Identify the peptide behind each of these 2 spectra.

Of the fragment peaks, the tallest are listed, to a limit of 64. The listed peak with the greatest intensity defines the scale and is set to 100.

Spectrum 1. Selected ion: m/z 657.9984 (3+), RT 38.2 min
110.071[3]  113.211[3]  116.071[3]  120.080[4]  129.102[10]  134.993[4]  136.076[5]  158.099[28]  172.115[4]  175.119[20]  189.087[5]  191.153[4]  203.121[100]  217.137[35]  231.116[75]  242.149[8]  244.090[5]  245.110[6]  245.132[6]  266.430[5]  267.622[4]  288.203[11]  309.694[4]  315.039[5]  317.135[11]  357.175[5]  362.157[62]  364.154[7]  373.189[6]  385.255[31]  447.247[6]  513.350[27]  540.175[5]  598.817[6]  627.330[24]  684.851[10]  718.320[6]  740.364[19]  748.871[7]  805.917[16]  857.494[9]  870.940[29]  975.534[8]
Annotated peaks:
* 175.119 = y1
* 203.121 = a2
* 217.137 = int. MI-CO
* 231.116 = b2
* 242.149 = int. IQ
* 245.132 = int. MI
* 288.203 = y2
* 357.175 = int. IQD
* 362.157 = b3
* 373.189 = int. MIQ
* 385.255 = y3
* 513.350 = y4
* 598.817 = y11²⁺
* 627.330 = y12²⁺
* 684.851 = y13²⁺
* 718.320 = b6
* 740.364 = y14-NH3²⁺
* 748.871 = y14²⁺
* 857.494 = y8
* 870.940 = y16²⁺
Rank 1: MVMIQDGPQNTGADKPLR at M+1
ID confidence: very likely
Competing matches: none
Explained intensity: 76%
Bonds covered: 11 of 17
Order not fixed by the main ion series: M1-V2, P8-N10, T11-D14

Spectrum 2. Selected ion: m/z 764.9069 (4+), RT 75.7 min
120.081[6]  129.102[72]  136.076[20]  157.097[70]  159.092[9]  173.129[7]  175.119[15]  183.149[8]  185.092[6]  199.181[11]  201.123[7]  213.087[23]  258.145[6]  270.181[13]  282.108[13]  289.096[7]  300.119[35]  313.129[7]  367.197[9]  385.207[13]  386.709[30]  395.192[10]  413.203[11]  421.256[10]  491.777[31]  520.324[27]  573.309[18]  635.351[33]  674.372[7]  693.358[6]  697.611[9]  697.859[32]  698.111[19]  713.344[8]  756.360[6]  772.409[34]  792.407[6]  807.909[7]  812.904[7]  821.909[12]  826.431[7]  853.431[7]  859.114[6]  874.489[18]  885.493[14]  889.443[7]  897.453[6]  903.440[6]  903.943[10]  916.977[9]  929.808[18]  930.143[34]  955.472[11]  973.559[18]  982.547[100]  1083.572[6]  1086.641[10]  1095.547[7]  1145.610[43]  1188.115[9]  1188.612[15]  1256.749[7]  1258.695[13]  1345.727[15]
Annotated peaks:
* 120.081 = Imm-F
* 129.102 = a1
* 136.076 = Imm-Y
* 157.097 = b1
* 173.129 = int. SI-CO
* 175.119 = y1
* 185.092 = int. PD-CO
* 201.123 = int. SI
* 213.087 = int. PD
* 258.145 = int. EK
* 270.181 = b2
* 282.108 = int. PDS-H2O
* 289.096 = int. C[Carbamidomethyl]Q
* 300.119 = int. PDS
* 386.709 = y6²⁺
* 413.203 = int. IPDS
* 421.256 = y3
* 491.777 = y8²⁺
* 520.324 = y4
* 573.309 = y9²⁺
* 635.351 = y5
* 697.611 = y24⁴⁺
* 772.409 = y6
* 792.407 = b14²⁺
* 859.114 = y22³⁺
* 885.493 = y7
* 897.453 = y23³⁺
* 916.977 = y15²⁺
* 929.808 = y24³⁺
* 930.143 = y24³⁺ isotope
* 982.547 = y8
* 1095.547 = y18²⁺
* 1145.610 = y9
* 1188.115 = y20²⁺
* 1188.612 = y20²⁺ isotope
* 1258.695 = y10
* 1345.727 = y11
Rank 1: [Carbamyl]-LIPDSIGKDIEKAC[Carbamidomethyl]QSIYPLHDVFVR
ID confidence: near certain
Competing matches: none
Explained intensity: 74%
Bonds covered: 18 of 25
Order not fixed by the main ion series: S5-I6, G7-K8, D9-E11, K12-C14, F24-V25

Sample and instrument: Taxon: Homo sapiens. enzyme=trypsin. MS2 fragmentation method: HCD.